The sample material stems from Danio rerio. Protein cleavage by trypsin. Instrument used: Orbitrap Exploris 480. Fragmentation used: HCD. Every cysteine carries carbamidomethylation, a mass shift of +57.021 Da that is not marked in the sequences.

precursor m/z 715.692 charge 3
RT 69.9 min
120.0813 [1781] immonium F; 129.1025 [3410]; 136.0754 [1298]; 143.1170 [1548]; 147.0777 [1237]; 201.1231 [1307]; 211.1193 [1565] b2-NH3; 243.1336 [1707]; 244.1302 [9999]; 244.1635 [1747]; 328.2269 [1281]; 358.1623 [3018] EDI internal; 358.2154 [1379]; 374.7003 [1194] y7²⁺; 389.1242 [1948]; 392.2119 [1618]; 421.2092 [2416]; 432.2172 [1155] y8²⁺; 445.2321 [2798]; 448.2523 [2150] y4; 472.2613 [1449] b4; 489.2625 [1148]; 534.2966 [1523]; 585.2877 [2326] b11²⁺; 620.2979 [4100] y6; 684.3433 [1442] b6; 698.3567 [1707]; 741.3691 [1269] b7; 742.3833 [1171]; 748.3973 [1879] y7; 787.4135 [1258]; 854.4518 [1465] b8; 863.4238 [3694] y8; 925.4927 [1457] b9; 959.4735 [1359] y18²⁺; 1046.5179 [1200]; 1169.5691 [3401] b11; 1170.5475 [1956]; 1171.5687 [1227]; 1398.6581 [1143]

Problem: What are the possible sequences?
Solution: ARPFPDGLAEDIDKGDVSSR (99%)

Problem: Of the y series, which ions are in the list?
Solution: y4, y6, y7, y8 and y18.

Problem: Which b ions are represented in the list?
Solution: b4, b6, b7, b8, b9 and b11.

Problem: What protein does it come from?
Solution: Elongation factor 2b (eef2b, Q6P3J5), residues 606 to 625.